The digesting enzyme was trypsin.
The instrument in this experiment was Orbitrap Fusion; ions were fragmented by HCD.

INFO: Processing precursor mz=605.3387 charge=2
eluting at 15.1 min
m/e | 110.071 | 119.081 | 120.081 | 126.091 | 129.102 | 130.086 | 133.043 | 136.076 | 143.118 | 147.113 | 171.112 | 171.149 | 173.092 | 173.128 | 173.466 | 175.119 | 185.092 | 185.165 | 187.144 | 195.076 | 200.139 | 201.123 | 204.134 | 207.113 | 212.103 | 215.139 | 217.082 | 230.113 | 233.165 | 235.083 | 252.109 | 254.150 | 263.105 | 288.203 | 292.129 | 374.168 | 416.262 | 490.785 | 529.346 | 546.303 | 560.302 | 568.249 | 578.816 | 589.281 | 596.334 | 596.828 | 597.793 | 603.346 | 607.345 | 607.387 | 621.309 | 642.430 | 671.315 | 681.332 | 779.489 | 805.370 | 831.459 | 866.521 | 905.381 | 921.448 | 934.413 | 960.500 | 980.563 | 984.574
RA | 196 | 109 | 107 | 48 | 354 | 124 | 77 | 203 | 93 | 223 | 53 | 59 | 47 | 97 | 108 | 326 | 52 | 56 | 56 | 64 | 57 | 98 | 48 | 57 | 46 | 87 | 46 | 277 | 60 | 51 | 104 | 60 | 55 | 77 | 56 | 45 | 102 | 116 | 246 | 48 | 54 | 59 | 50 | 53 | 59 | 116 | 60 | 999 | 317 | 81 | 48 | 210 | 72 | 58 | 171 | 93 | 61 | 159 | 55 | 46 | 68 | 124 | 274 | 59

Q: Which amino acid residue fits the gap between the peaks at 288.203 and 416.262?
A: The gap equals 128.059 and corresponds to glutamine (Q), which has a residue mass of 128.059.

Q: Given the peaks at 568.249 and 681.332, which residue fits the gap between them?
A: The gap equals 113.083 and corresponds to leucine or isoleucine (L/I), which has a residue mass of 113.084.

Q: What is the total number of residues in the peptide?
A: 10 residues.

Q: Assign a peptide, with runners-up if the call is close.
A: TQNSHILQIR [confident]

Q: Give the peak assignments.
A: 110.07 (imm(H)) | 175.12 (y1) | 212.10 (b2-H2O) | 230.11 (b2) | 288.20 (y2) | 416.26 (y3) | 490.79 (y8++) | 529.35 (y4) | 546.30 (y9-NH3++) | 568.25 (b5) | 596.33 (precursor-H2O++) | 596.83 (precursor-NH3++) | 642.43 (y5) | 681.33 (b6) | 779.49 (y6) | 866.52 (y7) | 980.56 (y8)

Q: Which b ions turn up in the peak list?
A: b2, b5 and b6.